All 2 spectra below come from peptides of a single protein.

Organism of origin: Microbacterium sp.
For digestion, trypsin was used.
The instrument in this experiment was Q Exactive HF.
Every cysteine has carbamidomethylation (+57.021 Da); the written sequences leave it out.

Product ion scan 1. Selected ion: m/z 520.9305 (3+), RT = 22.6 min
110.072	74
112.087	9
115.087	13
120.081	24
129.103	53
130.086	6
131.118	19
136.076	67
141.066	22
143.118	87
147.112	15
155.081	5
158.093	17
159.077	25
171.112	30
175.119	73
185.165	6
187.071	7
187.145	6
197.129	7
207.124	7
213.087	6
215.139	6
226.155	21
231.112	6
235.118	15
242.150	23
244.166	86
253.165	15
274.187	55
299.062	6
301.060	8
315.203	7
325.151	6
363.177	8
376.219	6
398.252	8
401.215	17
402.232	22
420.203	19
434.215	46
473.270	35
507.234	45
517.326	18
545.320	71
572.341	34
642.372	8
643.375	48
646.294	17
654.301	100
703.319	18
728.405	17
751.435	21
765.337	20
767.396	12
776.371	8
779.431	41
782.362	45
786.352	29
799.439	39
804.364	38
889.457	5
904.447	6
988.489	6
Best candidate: LRQFPHQFSGGMR
Match probability: 90%
Explained peaks: 175.119 y1 | 363.177 y3 | 420.203 y4 | 507.234 y5 | 654.301 y6 | 782.362 y7 | 398.252 b3 | 545.320 b4 | 642.372 b5 | 779.431 b6 | 158.093 y1-NH3 | 765.337 y7-NH3 | 253.165 b2-NH3 | 517.326 a4 | 751.435 a6 | 110.072 H immonium | 112.087 R-NH3 immonium | 120.081 F immonium
Probable co-eluting peptide: RYNPDGTIAVASAPK/3 at m/z 520.61, with 147.112 y1 | 244.166 y2 | 315.203 y3 | 402.232 y4 | 434.215 b3 | 473.270 y5 | 572.341 y6 | 643.375 y7 | 646.294 b5 | 703.319 b6 | 804.364 b7 | 988.489 b9

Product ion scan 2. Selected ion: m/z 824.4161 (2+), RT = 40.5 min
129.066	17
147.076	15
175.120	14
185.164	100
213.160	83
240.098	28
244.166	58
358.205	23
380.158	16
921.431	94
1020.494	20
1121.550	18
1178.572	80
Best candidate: IVEQGTVDETFANPK
Match probability: 99%
Explained peaks: 244.166 y2 | 358.205 y3 | 921.431 y8 | 1020.494 y9 | 1121.550 y10 | 1178.572 y11 | 213.160 b2 | 185.164 a2

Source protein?
ABC transporter ATP-binding protein (MLI01_17740, A0A4Y4B7W5, Microbacterium maritypicum).

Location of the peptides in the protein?
LRQFPHQFSGGMR (153-165), IVEQGTVDETFANPK (519-533).

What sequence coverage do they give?
28 of its 554 residues (5%).